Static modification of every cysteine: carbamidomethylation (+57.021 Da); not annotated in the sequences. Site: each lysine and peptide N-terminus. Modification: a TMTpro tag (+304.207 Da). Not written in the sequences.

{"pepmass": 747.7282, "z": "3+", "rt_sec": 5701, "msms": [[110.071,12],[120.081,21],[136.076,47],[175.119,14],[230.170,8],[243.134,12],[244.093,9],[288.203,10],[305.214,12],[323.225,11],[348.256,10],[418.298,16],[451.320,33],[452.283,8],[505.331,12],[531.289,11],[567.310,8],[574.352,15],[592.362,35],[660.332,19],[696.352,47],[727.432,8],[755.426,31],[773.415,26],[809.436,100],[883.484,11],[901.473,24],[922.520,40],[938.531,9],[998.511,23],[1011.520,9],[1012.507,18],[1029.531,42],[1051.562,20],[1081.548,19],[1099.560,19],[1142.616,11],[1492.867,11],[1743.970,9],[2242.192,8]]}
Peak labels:
136.076	imm(Y)
1029.531	y8
592.362	b3
755.426	b4
773.415	y6
901.473	y7
998.511	b6
1081.548	b7-H2O
1099.560	b7
660.332	y5
1012.507	y8-NH3
418.298	b1
574.352	b3-H2O
175.119	y1
305.214	tag ion
505.331	b2
243.134	int LE
531.289	y4
1142.616	y9
883.484	b5
288.203	y2
1011.520	y8-H2O
244.093	int QD
727.432	a4
Candidate peptides:
* LSSYQDTIQQLENELR (high)
Modifications: only the fixed ones
Molecular formula: C90[13C]7H158N24[15N]2O34
Precursor mass error: +0.8 ppm
Intensity explained: 56%
Backbone bonds with an ion: 14 of 15
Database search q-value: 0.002
Cleavage: one end was not made by the enzyme
Order not fixed by the main ion series: N13-E14

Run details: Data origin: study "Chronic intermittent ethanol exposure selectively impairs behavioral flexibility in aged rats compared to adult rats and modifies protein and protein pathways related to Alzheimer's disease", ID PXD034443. The sample originates from Rattus norvegicus. Experimental condition: material: hippocampus; time: aged (70 weeks old at start); tmt mix: ethanol gavage and water gavage rats; fraction: 22. Cleavage enzyme: trypsin. MS used: Q Exactive HF.